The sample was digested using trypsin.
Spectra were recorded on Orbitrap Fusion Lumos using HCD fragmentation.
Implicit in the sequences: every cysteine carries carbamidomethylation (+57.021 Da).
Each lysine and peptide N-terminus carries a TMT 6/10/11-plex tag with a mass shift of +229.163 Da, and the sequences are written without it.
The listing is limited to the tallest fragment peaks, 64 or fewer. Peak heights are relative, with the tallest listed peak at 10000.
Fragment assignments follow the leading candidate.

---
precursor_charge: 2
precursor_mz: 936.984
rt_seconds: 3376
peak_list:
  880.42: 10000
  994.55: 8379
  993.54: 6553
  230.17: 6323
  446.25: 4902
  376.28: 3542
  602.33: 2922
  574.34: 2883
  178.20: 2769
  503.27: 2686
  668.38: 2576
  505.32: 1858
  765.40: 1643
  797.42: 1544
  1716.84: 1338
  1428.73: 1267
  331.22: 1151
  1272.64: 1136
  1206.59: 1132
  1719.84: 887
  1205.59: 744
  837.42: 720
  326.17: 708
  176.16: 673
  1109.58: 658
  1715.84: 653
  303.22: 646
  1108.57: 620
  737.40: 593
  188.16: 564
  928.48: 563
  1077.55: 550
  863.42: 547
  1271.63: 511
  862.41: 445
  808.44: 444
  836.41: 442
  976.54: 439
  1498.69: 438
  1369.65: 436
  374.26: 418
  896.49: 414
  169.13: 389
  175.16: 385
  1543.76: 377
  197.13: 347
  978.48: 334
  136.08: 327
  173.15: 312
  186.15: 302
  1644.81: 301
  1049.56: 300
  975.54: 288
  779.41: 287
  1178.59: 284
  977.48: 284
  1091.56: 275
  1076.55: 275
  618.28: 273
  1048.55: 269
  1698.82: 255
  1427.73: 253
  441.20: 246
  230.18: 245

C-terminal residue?
The residue is lysine (K).

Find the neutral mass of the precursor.
Subtract 1.00728 from the m/z and multiply the result by 2: 1871.953 Da.

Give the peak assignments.
y(1) +K at 376.28 | y(2) +E at 505.32 | y(3) +Y at 668.38 | y(4) +E at 797.42 | y(5) +V at 896.49 | y(6) +P at 993.54 | y(7) +D at 1108.57 | y(8) +Y at 1271.63 | y(10) +GV at 1427.73 | b(1) +T at 331.22 | b(2) +D at 446.25 | b(3) +G at 503.27 | b(4) +V at 602.33 | b(5) +Y at 765.40 | b(6) +D at 880.42 | b(7) +P at 977.48 | b(8) +V at 1076.55 | b(9) +E at 1205.59 | y(4)-H2O at 779.41 | y(6)-H2O at 975.54 | b(6)-H2O at 862.41 | a(1) at 303.22 | a(4) at 574.34 | a(5) at 737.40 | a(8) at 1048.55 | internal-PV-CO at 169.13 | internal-PV at 197.13 | internal-PVE at 326.17 | internal-DPVE at 441.20 | internal-PVEYE at 618.28 | Y immonium at 136.08 | whole tag at 230.17 | b(7) isotope at 978.48 | a(8) isotope at 1049.56 | y(7) isotope at 1109.58

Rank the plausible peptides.
1) TDGVYDPVEYEK | 99%

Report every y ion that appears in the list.
y1, y2, y3, y4, y5, y6, y7, y8 and y10.

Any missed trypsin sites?
Zero missed sites.

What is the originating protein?
Alpha-aminoadipic semialdehyde synthase, mitochondrial (Aass, Q99K67), residues 275 to 286.